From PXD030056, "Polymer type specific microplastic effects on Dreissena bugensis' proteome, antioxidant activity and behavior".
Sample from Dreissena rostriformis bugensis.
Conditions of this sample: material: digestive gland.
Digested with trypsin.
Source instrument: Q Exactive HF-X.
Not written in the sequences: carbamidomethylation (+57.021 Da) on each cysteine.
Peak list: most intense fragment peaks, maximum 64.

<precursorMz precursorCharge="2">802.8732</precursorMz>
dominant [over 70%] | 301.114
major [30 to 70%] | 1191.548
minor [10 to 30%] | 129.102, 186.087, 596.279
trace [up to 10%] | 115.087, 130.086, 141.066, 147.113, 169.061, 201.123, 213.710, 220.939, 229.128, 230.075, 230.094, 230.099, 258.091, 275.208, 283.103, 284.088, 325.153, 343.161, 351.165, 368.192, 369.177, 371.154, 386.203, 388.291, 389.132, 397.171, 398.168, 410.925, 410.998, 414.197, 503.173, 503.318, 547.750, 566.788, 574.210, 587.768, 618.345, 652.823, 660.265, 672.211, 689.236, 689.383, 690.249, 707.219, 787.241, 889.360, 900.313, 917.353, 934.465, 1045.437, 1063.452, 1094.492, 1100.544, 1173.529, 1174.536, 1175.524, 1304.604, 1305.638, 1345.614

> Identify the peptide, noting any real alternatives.
- ANDLPCMNADDLKK, probability 99%

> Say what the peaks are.
y1 at 147.113, y2 at 275.208, y3 at 388.291, y4 at 503.318, y5 at 618.345, y6 at 689.383, y8 at 934.465, y9 at 1094.492, y9^2+ at 547.750, y10 at 1191.548, y10^2+ at 596.279, y11^2+ at 652.823, b2 at 186.087, b3 at 301.114, b4 at 414.197, y1-18 at 129.102, y1-17 at 130.086, y10-18 at 1173.529, y10-17^2+ at 587.768, b2-17 at 169.061, b3-18 at 283.103, b3-17 at 284.088, b4-17 at 397.171, a4 at 386.203, internal ND at 230.075, internal PC-28 at 230.094, internal PC at 258.091, internal NDL at 343.161, internal PCM at 389.132, internal PCMN at 503.173, internal PCMNA at 574.210, internal PCMNAD at 689.236

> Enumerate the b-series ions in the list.
b2, b3 and b4.